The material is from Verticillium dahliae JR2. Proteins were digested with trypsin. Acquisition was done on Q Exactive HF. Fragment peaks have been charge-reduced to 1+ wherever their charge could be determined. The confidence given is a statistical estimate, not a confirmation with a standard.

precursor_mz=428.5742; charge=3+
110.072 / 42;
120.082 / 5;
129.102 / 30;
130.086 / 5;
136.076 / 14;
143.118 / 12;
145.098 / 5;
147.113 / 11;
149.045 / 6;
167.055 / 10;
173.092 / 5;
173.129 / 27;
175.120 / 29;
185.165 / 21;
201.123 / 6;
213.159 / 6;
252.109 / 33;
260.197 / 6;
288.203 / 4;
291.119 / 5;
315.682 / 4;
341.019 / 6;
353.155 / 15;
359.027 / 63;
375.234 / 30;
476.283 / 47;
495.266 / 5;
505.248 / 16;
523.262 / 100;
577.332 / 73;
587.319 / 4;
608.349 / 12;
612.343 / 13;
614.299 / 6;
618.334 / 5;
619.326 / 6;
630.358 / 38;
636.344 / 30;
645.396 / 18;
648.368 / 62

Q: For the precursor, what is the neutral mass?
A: Applying (m/z − 1.00728) × 3 yields 1282.701 Da.

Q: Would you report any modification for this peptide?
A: Nope.

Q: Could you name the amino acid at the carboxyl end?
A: It is arginine (R).

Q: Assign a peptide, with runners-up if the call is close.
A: HNTLGIATTSLR, 99%

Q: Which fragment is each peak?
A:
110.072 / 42 Imm-H;
120.082 / 5 n/a;
129.102 / 30 n/a;
130.086 / 5 n/a;
136.076 / 14 n/a;
143.118 / 12 n/a;
145.098 / 5 internal AT-CO;
147.113 / 11 n/a;
149.045 / 6 n/a;
167.055 / 10 n/a;
173.092 / 5 internal AT;
173.129 / 27 internal SL-CO;
175.120 / 29 y1;
185.165 / 21 n/a;
201.123 / 6 internal SL;
213.159 / 6 n/a;
252.109 / 33 b2;
260.197 / 6 n/a;
288.203 / 4 y2;
291.119 / 5 n/a;
315.682 / 4 y6-H2O++;
341.019 / 6 n/a;
353.155 / 15 b3;
359.027 / 63 n/a;
375.234 / 30 y3;
476.283 / 47 y4;
495.266 / 5 a5;
505.248 / 16 b5-H2O;
523.262 / 100 b5;
577.332 / 73 y5;
587.319 / 4 n/a;
608.349 / 12 a6;
612.343 / 13 n/a;
614.299 / 6 n/a;
618.334 / 5 b6-H2O;
619.326 / 6 b6-NH3;
630.358 / 38 y6-H2O;
636.344 / 30 b6;
645.396 / 18 n/a;
648.368 / 62 y6

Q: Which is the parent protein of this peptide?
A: D-xylose 1-dehydrogenase (NADP(+), D-xylono-1,5-lactone-forming) (VDGE_06774, A0A366NMJ5), residues 251 to 262; it is shared, with other genes numbering 1.

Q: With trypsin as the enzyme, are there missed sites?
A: No missed cleavages.

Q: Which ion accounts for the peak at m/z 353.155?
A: m/z 353.155 is identified as b3, representing the first 3 residues (HNT), charge 1+.